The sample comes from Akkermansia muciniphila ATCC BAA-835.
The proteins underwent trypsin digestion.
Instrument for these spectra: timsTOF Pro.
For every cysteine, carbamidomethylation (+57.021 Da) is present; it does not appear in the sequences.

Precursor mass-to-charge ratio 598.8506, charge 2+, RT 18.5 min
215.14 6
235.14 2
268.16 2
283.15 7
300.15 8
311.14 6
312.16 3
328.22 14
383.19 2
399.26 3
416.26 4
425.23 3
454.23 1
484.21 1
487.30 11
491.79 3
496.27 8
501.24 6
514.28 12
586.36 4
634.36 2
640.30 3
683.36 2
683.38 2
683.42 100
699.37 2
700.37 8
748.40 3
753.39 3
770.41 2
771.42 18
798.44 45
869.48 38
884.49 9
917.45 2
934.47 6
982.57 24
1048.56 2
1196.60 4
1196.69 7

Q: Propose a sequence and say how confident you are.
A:
  TLLADPVAAAVR [0.99]

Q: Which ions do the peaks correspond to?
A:
m/z 215.14: b2
m/z 268.16: internal PVA
m/z 300.15: internal LAD
m/z 328.22: b3
m/z 383.19: internal ADPV
m/z 399.26: b4
m/z 416.26: y4
m/z 487.30: y5
m/z 491.79: y10^2
m/z 496.27: b5-H2O
m/z 514.28: b5
m/z 586.36: y6
m/z 683.42: y7
m/z 798.44: y8
m/z 869.48: y9
m/z 982.57: y10
m/z 1196.69: prec

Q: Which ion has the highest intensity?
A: The ion observed at m/z 683.42 is y7. It represents the last 7 residues (PVAAAVR), charge 1+.

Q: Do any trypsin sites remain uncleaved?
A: None.

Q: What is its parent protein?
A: Non-specific serine/threonine protein kinase (Amuc_1769, B2UMN1), residues 565 to 576.